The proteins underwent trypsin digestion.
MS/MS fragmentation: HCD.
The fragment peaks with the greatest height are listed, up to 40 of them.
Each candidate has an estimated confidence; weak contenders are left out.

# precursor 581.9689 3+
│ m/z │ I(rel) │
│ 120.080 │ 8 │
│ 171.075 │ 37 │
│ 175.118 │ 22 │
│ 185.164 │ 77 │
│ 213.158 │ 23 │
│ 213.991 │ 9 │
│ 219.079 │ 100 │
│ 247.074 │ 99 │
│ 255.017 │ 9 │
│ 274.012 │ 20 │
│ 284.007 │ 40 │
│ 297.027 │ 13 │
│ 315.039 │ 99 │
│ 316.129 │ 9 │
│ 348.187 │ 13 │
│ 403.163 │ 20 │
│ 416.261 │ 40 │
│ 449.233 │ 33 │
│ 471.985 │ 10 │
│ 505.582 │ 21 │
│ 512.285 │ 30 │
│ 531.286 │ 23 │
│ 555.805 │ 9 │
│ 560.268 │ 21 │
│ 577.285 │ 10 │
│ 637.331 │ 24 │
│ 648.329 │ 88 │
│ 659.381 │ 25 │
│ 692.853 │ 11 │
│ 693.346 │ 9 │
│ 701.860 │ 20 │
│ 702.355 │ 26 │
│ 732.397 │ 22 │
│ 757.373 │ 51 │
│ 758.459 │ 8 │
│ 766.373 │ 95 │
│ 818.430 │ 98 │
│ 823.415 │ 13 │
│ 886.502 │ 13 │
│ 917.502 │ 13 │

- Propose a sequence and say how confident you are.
  VLEEYSHQVKDLQR
P(correct): 99%

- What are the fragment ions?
  175.118: y1
416.261: y3
531.286: y4
659.381: y5
758.459: y6
886.502: y7
512.285: y8^2+
555.805: y9^2+
637.331: y10^2+
701.860: y11^2+
766.373: y12^2+
213.158: b2
692.853: y11-H2O^2+
693.346: y11-NH3^2+
757.373: y12-H2O^2+
185.164: a2
702.355: y11^2+ isotope

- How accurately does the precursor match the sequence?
  The error is -5.9 ppm relative to the theoretical m/z of 581.9723.

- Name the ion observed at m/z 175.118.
  The annotation at m/z 175.118 is y1, which stands for the last residue (R), charge 1+.

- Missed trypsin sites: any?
  1 (after K10).